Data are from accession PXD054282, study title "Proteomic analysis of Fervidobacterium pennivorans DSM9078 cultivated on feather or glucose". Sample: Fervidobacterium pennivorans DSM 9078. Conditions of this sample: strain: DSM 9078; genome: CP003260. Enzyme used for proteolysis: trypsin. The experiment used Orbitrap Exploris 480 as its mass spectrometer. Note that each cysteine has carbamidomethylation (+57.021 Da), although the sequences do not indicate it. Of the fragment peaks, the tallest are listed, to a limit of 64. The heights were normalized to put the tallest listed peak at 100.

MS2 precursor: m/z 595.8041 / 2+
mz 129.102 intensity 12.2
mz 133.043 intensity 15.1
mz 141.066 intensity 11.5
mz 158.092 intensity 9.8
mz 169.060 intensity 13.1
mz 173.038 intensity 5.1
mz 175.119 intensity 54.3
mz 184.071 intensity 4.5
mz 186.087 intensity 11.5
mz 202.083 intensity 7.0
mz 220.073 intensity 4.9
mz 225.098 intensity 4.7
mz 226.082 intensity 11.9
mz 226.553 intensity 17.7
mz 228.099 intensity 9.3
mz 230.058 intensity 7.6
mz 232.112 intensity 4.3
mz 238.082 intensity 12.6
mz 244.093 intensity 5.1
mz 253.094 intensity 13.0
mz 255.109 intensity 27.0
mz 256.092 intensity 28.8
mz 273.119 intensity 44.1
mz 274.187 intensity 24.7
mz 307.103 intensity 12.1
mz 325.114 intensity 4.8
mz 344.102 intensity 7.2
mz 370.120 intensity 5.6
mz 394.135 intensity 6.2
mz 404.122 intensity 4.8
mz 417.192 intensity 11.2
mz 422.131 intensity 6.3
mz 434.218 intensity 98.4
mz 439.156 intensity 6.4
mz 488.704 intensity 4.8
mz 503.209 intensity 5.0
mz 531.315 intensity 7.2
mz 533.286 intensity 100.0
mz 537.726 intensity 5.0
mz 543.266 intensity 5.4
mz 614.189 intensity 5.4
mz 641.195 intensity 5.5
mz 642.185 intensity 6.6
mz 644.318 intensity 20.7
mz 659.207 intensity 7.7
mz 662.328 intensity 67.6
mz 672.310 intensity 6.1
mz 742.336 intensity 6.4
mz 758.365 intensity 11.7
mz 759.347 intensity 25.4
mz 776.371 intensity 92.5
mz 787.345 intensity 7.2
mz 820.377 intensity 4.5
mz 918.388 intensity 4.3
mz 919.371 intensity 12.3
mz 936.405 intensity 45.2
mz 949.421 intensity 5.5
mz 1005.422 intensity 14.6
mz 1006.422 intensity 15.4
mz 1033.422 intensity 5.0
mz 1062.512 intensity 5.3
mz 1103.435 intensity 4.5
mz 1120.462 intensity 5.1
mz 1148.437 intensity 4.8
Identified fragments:
175.119  y1
820.377  y7
949.421  y8
1062.512  y9
158.092  y1-NH3
273.119  y2-NH3
Putative peptide: KLESLSENDR
Estimated confidence: 0.90
Modifications: none
Calculated mass: 1189.5939 Da
Mass error: -0.2 ppm
Matched intensity: 12%
Cleavages seen: 4 of 9
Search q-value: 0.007
From protein: DNA 3'-5' helicase (Ferpe_1733, H9UE43)
Protein positions: 89-98
Measured neutral mass: 1189.594 Da